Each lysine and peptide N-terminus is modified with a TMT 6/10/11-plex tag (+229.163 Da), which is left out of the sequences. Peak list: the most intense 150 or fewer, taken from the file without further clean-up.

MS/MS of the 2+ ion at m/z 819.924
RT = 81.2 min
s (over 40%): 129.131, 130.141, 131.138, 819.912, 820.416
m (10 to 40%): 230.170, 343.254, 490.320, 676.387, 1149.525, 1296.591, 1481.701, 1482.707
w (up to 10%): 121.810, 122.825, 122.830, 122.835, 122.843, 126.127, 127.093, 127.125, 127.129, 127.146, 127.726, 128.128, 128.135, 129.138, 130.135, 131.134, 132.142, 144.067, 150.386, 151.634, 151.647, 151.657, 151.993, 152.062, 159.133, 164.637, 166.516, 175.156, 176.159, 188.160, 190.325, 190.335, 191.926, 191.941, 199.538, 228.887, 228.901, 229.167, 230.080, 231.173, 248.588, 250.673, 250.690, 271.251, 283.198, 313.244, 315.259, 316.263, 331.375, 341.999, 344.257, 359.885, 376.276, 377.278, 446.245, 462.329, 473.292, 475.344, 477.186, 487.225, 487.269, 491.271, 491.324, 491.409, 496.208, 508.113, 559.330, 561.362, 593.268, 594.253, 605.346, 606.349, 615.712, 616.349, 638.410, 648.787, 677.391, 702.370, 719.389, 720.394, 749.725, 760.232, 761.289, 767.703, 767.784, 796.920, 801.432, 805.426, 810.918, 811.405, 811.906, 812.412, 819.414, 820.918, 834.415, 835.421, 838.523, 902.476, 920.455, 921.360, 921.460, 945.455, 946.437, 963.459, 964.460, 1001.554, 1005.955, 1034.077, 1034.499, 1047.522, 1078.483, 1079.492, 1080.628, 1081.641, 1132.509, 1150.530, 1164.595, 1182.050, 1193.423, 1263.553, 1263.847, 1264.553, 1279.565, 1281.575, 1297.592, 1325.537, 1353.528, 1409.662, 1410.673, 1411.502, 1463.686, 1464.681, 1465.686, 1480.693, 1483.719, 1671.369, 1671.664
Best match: IFADEDNDNK (confident)
PTMs: only the fixed ones
Formula: C65[13C]8H113N15[15N]2O25
Calculated monoisotopic mass: 1637.8303 Da
Share of listed intensity explained: 52%
Backbone bonds with an ion: 9 of 9
Species: Lacticaseibacillus rhamnosus
Precursor neutral mass: 1637.833 Da
Order not shown by the fragments: none
Identified fragments: 126.127 -> tag reporter; 127.125 -> tag reporter; 127.129 -> tag reporter; 128.128 -> tag reporter; 128.135 -> tag reporter; 129.131 -> tag reporter; 129.138 -> tag reporter; 130.135 -> tag reporter; 130.141 -> tag reporter; 131.134 -> tag reporter; 131.138 -> tag reporter; 132.142 -> tag reporter M+1; 230.170 -> tag ion; 231.173 -> tag ion M+1; 315.259 -> a1; 316.263 -> a1 M+1; 343.254 -> b1; 344.257 -> b1 M+1; 376.276 -> y1; 377.278 -> y1 M+1; 462.329 -> a2; 473.292 -> y2-NH3; 490.320 -> b2; 491.324 -> b2 M+1; 561.362 -> b3; 605.346 -> y3; 606.349 -> y3 M+1; 676.387 -> b4; 677.391 -> b4 M+1; 719.389 -> y4; 720.394 -> y4 M+1; 805.426 -> b5; 810.918 -> p-H2O++; 811.405 -> p-NH3++; 811.906 -> p-NH3++ M+1; 812.412 -> p-NH3++ M+2; 834.415 -> y5; 835.421 -> y5 M+1; 920.455 -> b6; 921.460 -> b6 M+1; 945.455 -> y6-H2O; 946.437 -> y6-NH3; 963.459 -> y6; 964.460 -> y6 M+1; 1034.499 -> b7; 1078.483 -> y7; 1079.492 -> y7 M+1; 1132.509 -> b8-NH3; 1149.525 -> b8; 1150.530 -> b8 M+1; 1279.565 -> y9-NH3; 1296.591 -> y9; 1297.592 -> y9 M+1
Probable co-eluting peptide: SELGGQTVYVK (2+), giving 446.245 -> b2; 475.344 -> y2; 559.330 -> b3; 616.349 -> b4; 638.410 -> y3; 801.432 -> b6; 838.523 -> y5; 902.476 -> b7; 1080.628 -> y8

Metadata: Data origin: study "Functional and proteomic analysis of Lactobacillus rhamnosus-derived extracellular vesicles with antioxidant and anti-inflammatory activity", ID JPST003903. Sample origin: Lacticaseibacillus rhamnosus. Experimental condition: strain: BS-Pro-8 (KCTC 15876BP); material: bacterial vesicles (extracellular vesicles and cell-derived vesicles, pooled); method: TMT 6-plex, nano-LC C18, Orbitrap Exploris 480; tmt channels: extracellular vesicles and cell-derived vesicles. Peptides were generated by digestion with trypsin. Fragmentation type: HCD.